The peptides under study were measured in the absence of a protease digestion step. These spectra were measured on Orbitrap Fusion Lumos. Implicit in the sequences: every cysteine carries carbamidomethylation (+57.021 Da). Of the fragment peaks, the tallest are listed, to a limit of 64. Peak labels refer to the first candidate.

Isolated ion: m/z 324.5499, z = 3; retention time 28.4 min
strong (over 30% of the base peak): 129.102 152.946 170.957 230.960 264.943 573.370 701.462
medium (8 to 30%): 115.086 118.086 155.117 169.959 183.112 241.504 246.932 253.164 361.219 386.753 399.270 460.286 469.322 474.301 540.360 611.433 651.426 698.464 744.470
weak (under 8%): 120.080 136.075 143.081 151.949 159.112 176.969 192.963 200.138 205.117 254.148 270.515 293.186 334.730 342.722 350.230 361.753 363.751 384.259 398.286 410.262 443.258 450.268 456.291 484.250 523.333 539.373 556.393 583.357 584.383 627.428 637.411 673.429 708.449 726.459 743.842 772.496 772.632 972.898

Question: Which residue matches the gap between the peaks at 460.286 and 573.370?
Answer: A difference of 113.084 is observed; it matches leucine or isoleucine (L/I), residue mass 113.084.

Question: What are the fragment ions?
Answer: 118.086 (y1 +V); 205.117 (y2 +S); 460.286 (y4 +RV); 573.370 (y5 +I); 701.462 (y6 +K); 772.496 (y7 +A); 386.753 (y7(2+)); 200.138 (b2 +KA); 399.270 (b4 +AK); 334.730 (b6(2+) +IR); 384.259 (b7(2+) +V); 443.258 (y4-NH3); 342.722 (y6-NH3(2+)); 183.112 (b2-NH3); 253.164 (b3-H2O); 254.148 (b3-NH3); 651.426 (b6-NH3); 398.286 (int. KIR); 456.291 (int. IRVS); 469.322 (int. AKIR)

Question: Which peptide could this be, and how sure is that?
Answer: KAAKIRVSV 0.99